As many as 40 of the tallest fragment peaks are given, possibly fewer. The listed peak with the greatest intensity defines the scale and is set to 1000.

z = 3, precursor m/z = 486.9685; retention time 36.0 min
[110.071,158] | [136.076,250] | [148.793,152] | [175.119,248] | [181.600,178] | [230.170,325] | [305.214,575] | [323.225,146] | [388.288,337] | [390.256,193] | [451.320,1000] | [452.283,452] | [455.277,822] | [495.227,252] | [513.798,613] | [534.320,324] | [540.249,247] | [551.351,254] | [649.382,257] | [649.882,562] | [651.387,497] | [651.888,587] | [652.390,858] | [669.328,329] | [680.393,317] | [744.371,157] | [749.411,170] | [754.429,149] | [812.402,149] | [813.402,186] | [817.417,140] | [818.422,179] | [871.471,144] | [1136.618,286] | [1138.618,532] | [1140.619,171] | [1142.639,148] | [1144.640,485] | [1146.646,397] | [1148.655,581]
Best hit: (+304.21)-FVEATRK(+304.21) (90%)
Modifications: a TMTpro tag on the N-terminus and a TMTpro tag on K7
Theoretical neutral mass: 1457.8851 Da
Mass error: -1.0 ppm
Bonds covered: 4 of 6
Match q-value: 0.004
Protein match: 2-aminomuconic semialdehyde dehydrogenase (Aldh8a1, Q8BH00)
Position in protein: 307-313
Species: Mus musculus
Neutral mass: 1457.884 Da
Fragment matches:
  451.320 y1 +K(+304.21)
  390.256 y4 2+ +ATR
  452.283 b1 +(+304.21)-F
  551.351 b2 +V
  680.393 b3 +E
  305.214 intact tag

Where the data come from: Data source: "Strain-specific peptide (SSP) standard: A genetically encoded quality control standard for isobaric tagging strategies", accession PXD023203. Biological source: Mus musculus. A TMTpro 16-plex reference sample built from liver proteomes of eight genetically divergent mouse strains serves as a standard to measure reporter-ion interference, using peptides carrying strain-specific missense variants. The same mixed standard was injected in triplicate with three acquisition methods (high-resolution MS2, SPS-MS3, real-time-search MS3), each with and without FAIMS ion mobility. The sample: material: liver; mixed channels: liver from 8 mouse strains (129S1/SvImJ, A/J, C57BL/6J, CAST/EiJ, NOD/ShiLtJ, NZO/HlLtJ, PWK/PhJ, WSB/EiJ). For digestion, trypsin was used. Tandem mass spectra were obtained on Orbitrap Eclipse by means of HCD fragmentation.